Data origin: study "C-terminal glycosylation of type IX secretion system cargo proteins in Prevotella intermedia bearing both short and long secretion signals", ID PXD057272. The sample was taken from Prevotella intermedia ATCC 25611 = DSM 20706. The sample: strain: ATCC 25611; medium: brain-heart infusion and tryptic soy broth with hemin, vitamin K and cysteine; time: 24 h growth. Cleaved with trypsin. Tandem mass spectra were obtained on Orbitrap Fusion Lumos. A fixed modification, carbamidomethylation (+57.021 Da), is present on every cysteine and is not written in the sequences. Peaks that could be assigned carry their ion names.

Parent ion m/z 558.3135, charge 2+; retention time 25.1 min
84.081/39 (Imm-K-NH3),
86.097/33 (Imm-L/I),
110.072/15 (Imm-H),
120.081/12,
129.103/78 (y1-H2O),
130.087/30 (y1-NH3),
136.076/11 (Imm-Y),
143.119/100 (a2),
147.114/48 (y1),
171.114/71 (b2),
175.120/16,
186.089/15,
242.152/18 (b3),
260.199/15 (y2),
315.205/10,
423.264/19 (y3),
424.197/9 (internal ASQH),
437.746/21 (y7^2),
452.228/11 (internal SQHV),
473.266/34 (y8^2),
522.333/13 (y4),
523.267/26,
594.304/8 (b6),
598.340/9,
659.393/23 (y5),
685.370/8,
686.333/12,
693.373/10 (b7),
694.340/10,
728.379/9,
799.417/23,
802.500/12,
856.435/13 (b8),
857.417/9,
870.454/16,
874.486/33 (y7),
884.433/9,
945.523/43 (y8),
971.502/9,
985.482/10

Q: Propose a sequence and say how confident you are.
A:
  GLASQHVYLK (near certain)